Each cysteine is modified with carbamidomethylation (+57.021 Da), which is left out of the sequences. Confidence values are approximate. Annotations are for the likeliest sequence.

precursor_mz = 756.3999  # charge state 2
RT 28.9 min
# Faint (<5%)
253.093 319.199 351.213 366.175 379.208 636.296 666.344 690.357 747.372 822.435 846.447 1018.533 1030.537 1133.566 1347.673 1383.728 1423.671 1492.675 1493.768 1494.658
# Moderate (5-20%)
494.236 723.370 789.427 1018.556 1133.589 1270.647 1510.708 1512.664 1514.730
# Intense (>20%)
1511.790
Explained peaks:
* 319.199 = y3
* 666.344 = y6
* 723.370 = y7
* 822.435 = y8
* 1018.556 = y10
* 1133.589 = y11
* 1270.647 = y12
* 1383.728 = y13
* 379.208 = b4
* 494.236 = b5
* 690.357 = b7
* 789.427 = b8
* 846.447 = b9
* 1030.537 = b11
* 1347.673 = b14-H2O
* 351.213 = a4
* 1511.790 = parent
* 366.175 = internal LHD
Likeliest peptide: GALHDPVVGPSYTAK (prob. 99%)
Formula: C68H106N18O21 | Precursor mass error: +4.8 ppm | Intensity explained: 82% | Cleavages seen: 9 of 14 | Observed mass: 1510.785 Da

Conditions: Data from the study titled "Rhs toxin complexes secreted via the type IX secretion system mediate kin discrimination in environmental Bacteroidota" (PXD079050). Source species: Chryseobacterium nematophagum. Recorded for this sample: material: culture supernatant (secreted proteins); genotype: wild type; time: overnight culture; extract: TCA precipitation. Enzymatic digestion was performed using trypsin. Measured on timsTOF HT.